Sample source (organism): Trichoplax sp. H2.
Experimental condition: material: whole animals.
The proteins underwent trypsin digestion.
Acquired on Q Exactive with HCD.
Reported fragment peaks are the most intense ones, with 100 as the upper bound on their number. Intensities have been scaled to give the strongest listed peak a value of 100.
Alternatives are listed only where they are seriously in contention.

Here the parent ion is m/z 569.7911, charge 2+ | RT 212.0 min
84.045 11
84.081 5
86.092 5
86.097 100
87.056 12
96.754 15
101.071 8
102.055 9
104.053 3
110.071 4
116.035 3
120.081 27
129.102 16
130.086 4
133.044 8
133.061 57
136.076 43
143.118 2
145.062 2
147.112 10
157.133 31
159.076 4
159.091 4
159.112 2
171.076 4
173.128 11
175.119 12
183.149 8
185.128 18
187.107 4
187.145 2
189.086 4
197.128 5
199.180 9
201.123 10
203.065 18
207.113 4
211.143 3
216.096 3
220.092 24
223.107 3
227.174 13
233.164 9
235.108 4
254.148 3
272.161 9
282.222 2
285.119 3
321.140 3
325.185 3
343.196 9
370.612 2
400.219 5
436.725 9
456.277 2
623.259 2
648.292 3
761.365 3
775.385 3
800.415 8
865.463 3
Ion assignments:
y1+ 133.061
y2+ 220.092
y3+ 321.140
b2+ 185.128
b4+ 343.196
b5+ 456.277
y1-NH3+ 116.035
y2-NH3+ 203.065
b4-H2O+ 325.185
a2+ 157.133
internal TG 159.076
internal TS-H2O 171.076
internal TS 189.086
internal SF-CO 207.113
internal QS 216.096
internal SF 235.108
internal ITG-H2O 254.148
internal ITG 272.161
internal TGLQ 400.219
Q-NH3 immonium 84.045
L/I immonium 86.097
N immonium 87.056
Q immonium 101.071
F immonium 120.081
Candidates, best first: {"AITGLQSFTSN": "high, 99%"}
Modifications: none | Calculated mass: 1137.5666 Da | Error: +0.9 ppm | Intensity explained: 58% | Bonds covered: 6 of 10 | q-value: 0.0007 | Source protein: glutaryl-CoA dehydrogenase (ETF) (TRIADDRAFT_63329, B3S1G0) | Protein positions: 347-357 | Precursor neutral mass: 1137.568 Da